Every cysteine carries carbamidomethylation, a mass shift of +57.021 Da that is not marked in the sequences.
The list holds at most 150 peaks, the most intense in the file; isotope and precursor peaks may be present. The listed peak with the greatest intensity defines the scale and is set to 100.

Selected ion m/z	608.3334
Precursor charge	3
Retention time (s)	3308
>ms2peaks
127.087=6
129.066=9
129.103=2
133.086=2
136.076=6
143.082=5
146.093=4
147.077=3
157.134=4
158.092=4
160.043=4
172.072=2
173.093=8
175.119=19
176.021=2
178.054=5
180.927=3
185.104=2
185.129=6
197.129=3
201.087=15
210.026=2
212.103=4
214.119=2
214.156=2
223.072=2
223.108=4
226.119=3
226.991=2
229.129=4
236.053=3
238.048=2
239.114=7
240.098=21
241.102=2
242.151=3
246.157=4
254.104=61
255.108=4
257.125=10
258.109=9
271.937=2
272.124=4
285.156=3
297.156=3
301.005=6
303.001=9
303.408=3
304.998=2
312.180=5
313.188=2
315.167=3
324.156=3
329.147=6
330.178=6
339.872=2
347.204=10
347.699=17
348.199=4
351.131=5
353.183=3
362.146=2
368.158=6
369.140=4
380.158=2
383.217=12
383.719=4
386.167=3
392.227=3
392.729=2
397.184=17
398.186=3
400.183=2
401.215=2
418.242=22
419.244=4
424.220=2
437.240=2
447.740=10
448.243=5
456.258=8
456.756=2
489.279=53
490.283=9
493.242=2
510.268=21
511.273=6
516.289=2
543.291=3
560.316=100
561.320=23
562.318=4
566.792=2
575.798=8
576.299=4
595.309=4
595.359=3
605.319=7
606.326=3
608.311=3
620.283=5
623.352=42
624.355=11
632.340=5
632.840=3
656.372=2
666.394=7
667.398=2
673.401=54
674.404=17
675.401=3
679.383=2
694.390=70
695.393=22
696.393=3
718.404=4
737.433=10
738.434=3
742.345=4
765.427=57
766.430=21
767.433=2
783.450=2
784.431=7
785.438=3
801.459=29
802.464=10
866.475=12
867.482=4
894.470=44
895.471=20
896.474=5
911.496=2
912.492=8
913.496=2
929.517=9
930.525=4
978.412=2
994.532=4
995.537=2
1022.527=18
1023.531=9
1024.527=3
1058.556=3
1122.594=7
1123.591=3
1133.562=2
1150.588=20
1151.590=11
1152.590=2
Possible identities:
1. [Formyl]-RPDLLAAEQQLAAATAR (confidence 0.80)
Observed mass: 1821.978 Da
Identified fragments: internal AA 143.082 | internal LA-CO 157.134 | y1-NH3 158.092 | internal AT 173.093 | y1 175.119 | b1 185.104 | internal LA 185.129 | internal AE 201.087 | internal AAA 214.119 | internal QL-CO 214.156 | y2-NH3 229.129 | internal EQ-H2O 240.098 | internal EQ-H2O isotope 241.102 | internal QL 242.151 | y2 246.157 | internal QQ 257.125 | internal EQ 258.109 | internal AAE 272.124 | b5++ 312.180 | internal QLA 313.188 | internal AAAT 315.167 | internal AEQ 329.147 | y3-NH3 330.178 | y3 347.204 | b6++ 347.699 | b6++ isotope 348.199 | internal EQQ-H2O 368.158 | b3-NH3 380.158 | b7++ 383.217 | b7++ isotope 383.719 | internal EQQ 386.167 | y8-H2O++ 392.227 | y8-H2O++ isotope 392.729 | b3 397.184 | b3 isotope 398.186 | internal AAEQ 400.183 | y4-NH3 401.215 | y4 418.242 | y4 isotope 419.244 | b8++ 447.740 | b8++ isotope 448.243 | y9-H2O++ 456.258 | y9-H2O++ isotope 456.756 | y5 489.279 | y5 isotope 490.283 | b4-NH3 493.242 | b4 510.268 | b4 isotope 511.273 | y6-NH3 543.291 | y6 560.316 | y6 isotope 561.320 | y6 2nd isotope 562.318 | b10-H2O++ 566.792 | b10++ 575.798 | b10++ isotope 576.299 | a5 595.359 | b5 623.352 | b5 isotope 624.355 | b11++ 632.340 | b11++ isotope 632.840 | y7-NH3 656.372 | a6 666.394 | a6 isotope 667.398 | y7 673.401 | y7 isotope 674.404 | y7 2nd isotope 675.401 | b6 694.390 | b6 isotope 695.393 | b6 2nd isotope 696.393 | a7 737.433 | a7 isotope 738.434 | b7 765.427 | b7 isotope 766.430 | b7 2nd isotope 767.433 | y8-H2O 783.450 | y8-NH3 784.431 | y8-NH3 isotope 785.438 | y8 801.459 | y8 isotope 802.464 | a8 866.475 | a8 isotope 867.482 | b8 894.470 | b8 isotope 895.471 | b8 2nd isotope 896.474 | y9-NH3 912.492 | y9-NH3 isotope 913.496 | y9 929.517 | y9 isotope 930.525 | a9 994.532 | a9 isotope 995.537 | b9 1022.527 | b9 isotope 1023.531 | b9 2nd isotope 1024.527 | y10 1058.556 | a10 1122.594 | a10 isotope 1123.591 | b10-NH3 1133.562 | b10 1150.588 | b10 isotope 1151.590 | b10 2nd isotope 1152.590

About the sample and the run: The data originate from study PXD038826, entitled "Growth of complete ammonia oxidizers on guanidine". The sample comes from Candidatus Nitrospira inopinata. Protease used: trypsin. How were the spectra acquired? On Q Exactive HF, using HCD.